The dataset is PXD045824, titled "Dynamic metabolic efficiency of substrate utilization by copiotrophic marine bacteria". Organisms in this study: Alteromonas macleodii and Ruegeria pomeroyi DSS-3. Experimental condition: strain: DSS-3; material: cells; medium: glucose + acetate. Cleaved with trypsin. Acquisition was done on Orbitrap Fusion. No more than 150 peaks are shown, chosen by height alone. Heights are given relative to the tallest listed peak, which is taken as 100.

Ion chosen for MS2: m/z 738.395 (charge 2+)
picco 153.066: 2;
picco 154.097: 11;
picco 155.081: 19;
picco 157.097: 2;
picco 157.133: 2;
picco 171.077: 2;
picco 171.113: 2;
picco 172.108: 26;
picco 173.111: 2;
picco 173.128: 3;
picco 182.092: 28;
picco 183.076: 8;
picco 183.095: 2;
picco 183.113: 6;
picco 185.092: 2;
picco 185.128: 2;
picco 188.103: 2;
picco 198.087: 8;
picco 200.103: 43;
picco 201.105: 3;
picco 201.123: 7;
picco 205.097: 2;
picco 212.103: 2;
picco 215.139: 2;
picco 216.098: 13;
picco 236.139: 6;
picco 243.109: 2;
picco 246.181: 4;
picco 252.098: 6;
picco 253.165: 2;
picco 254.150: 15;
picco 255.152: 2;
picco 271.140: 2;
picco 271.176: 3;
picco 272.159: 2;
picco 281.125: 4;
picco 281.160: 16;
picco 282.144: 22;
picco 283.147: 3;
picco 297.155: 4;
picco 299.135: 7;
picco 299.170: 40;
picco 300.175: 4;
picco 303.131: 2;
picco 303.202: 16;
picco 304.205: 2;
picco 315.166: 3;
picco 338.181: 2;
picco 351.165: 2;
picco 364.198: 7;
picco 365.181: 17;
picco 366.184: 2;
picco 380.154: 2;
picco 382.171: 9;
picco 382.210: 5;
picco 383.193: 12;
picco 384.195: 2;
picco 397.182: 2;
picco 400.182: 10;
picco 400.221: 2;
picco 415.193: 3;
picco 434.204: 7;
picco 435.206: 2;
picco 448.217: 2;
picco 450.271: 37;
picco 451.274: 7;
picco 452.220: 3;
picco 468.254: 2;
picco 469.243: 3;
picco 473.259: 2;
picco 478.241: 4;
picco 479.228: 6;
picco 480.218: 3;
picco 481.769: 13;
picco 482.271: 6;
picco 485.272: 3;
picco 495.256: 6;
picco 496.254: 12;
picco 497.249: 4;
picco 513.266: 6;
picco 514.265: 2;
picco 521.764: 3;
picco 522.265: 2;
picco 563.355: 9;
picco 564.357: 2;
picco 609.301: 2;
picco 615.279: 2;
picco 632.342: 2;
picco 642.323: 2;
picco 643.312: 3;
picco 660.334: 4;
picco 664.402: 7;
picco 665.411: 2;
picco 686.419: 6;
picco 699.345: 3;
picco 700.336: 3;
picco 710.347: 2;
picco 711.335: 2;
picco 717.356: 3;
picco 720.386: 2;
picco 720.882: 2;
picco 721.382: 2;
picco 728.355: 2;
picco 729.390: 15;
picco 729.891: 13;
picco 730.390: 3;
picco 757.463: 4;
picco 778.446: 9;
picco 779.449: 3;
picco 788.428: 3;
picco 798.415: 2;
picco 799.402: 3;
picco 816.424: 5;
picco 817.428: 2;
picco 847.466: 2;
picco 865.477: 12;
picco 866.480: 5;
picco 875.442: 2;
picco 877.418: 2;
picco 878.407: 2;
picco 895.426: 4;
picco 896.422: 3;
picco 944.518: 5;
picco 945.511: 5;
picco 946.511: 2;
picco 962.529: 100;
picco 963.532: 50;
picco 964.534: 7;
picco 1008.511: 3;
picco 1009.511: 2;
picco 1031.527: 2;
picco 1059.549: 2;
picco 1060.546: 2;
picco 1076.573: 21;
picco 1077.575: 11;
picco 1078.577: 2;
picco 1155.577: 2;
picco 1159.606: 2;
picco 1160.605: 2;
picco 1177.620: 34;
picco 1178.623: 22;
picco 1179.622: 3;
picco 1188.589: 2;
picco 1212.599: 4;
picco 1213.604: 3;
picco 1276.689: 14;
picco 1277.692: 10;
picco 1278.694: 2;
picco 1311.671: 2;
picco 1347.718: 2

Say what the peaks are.
GV internal = 157.097; AV internal = 171.113; a2 = 172.108; a2 13C = 173.111; VT-CO internal = 173.128; b2-H2O = 182.092; b2-NH3 = 183.076; b2-H2O 13C = 183.095; VT-H2O internal = 183.113; PS internal = 185.092; TN-CO internal = 188.103; TN-H2O internal = 198.087; b2 = 200.103; b2 13C = 201.105; VT internal = 201.123; FG internal = 205.097; NP internal = 212.103; TI internal = 215.139; TN internal = 216.098; y2 = 246.181; AVT-H2O internal = 254.150; AVT-H2O internal 13C = 255.152; a3 = 271.176; AVT internal = 272.159; NPS-H2O internal = 281.125; b3-H2O = 281.160; b3-NH3 = 282.144; b3-NH3 13C = 283.147; VTN-H2O internal = 297.155; NPS internal = 299.135; b3 = 299.170; b3 13C = 300.175; SNT internal = 303.131; y3 = 303.202; y3 13C = 304.205; VTN internal = 315.166; b4-H2O = 382.210; b4-NH3 = 383.193; b4-NH3 13C = 384.195; TNPS internal = 400.182; b4 = 400.221; y4 = 450.271; y4 13C = 451.274; y9-NH3^2+ = 473.259; y9^2+ = 481.769; y9^2+ 13C = 482.271; b5-H2O = 496.254; PSNTI internal = 513.266; PSNTI internal 13C = 514.265; y5 = 563.355; y5 13C = 564.357; PSNTIF internal = 660.334; y6 = 664.402; y6 13C = 665.411; p-H2O^2+ = 729.390; p-H2O^2+ 13C = 729.891; p-H2O^2+ 13C2 = 730.390; y7 = 778.446; y7 13C = 779.449; y8-H2O = 847.466; y8 = 865.477; y8 13C = 866.480; b9-H2O = 895.426; b9-H2O 13C = 896.422; y9-H2O = 944.518; y9 = 962.529; y9 13C = 963.532; y9 13C2 = 964.534; b10-H2O = 1008.511; b10-H2O 13C = 1009.511; y10-NH3 = 1059.549; y10-NH3 13C = 1060.546; y10 = 1076.573; y10 13C = 1077.575; y10 13C2 = 1078.577; b11-H2O = 1155.577; y11-H2O = 1159.606; y11-H2O 13C = 1160.605; y11 = 1177.620; y11 13C = 1178.623; y11 13C2 = 1179.622; b12-H2O = 1212.599; b12-H2O 13C = 1213.604; y12 = 1276.689; y12 13C = 1277.692; y12 13C2 = 1278.694; b13-H2O = 1311.671; y13 = 1347.718

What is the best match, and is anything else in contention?
1) QAVTNPSNTIFGVK: 99%

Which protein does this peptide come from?
Chaperone protein DnaK (dnaK, Q5LWJ6, Ruegeria pomeroyi), residues 56 to 69.

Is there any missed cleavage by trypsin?
Zero.

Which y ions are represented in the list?
y2, y3, y4, y5, y6, y7, y8, y9, y10, y11, y12 and y13.

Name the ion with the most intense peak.
For m/z 962.529, the assignment is y9: the last 9 residues (PSNTIFGVK), charge 1+.